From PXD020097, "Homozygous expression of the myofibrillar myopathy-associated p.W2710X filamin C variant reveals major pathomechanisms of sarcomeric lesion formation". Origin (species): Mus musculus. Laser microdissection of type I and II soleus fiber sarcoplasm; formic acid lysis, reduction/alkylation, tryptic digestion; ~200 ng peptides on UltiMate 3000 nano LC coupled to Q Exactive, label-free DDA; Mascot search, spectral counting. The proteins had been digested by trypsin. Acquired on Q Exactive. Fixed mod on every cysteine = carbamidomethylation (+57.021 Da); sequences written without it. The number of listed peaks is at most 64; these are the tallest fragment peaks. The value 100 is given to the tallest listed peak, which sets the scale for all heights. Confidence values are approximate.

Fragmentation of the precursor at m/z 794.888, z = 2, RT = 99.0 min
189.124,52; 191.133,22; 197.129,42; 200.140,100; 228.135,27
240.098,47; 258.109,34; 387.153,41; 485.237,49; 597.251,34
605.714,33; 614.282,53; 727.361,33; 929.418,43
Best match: NLQEEISDLTEQLG, 90%
PTMs: none; Chemical formula: C66H109N17O28; Calculated monoisotopic mass: 1587.7628 Da; Matched intensity: 84%; Cleavages seen: 6 of 13; Precursor neutral mass: 1587.761 Da
Annotated peaks:
189.12: y2
200.14: a2
228.14: b2
240.10: int QE-H2O
258.11: int QE
387.15: int QEE
485.24: b4
597.25: b5-NH3
614.28: b5
727.36: b6
929.42: b8